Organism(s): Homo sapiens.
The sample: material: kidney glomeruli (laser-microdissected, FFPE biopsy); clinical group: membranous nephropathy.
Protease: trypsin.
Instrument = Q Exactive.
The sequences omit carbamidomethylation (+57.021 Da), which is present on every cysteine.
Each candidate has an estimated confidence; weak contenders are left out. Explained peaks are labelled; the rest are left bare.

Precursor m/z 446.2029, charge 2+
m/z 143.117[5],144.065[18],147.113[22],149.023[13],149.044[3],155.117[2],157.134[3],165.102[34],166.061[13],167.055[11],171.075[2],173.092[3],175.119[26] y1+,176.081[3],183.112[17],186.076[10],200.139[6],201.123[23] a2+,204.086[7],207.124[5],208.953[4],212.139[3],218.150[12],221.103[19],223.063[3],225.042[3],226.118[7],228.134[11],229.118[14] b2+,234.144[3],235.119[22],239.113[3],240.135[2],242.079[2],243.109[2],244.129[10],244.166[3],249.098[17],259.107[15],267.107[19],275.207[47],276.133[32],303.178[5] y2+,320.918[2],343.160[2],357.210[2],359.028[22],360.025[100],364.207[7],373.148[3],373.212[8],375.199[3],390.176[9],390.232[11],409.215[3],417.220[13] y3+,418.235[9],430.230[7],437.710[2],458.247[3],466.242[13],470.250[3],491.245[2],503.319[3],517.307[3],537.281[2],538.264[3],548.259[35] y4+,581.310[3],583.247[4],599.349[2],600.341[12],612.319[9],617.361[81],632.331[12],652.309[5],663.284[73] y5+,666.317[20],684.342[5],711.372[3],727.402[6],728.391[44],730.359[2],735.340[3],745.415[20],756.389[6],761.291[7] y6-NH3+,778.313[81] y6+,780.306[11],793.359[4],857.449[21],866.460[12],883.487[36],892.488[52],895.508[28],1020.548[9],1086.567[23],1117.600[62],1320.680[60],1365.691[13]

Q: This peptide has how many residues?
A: Peptide length = 7 residues.

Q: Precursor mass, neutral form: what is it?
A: Take the m/z, subtract 1.00728, multiply what remains by 2, and you get 890.391 Da.

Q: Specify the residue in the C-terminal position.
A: R, that is, arginine.

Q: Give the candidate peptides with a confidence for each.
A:
1. LDDMNQR - firm, 99%

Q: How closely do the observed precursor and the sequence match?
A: m/z (calc) = 446.2031; error = -0.4 ppm.

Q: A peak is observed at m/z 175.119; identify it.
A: mz=175.119; ion=y1+; description=the last residue (R), charge 1+